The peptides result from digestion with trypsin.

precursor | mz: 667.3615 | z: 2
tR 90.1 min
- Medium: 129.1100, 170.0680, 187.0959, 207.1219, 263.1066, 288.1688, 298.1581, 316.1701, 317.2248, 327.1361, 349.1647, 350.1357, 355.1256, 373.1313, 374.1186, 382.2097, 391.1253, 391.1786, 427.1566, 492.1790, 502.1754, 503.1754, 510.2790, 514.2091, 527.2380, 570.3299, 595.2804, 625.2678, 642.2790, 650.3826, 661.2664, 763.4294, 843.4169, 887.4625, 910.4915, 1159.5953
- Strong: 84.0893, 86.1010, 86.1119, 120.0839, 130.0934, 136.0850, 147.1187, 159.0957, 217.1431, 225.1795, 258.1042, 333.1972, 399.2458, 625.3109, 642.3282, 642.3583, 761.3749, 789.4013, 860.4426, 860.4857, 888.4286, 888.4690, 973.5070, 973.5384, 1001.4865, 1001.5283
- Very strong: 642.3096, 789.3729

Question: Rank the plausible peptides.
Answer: RLEQDFVLWK [0.99]

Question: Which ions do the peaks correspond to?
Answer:
120.0839 imm. F
159.0957 imm. W
316.1701 y2-NH3
333.1972 y2
382.2097 b3-NH3
399.2458 b3
510.2790 b4-NH3
625.3109 b5-NH3
642.3282 b5
789.4013 b6
860.4857 a7
888.4690 b7

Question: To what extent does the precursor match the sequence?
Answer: The calculated value is m/z 667.3668, and the resulting error is -7.9 ppm.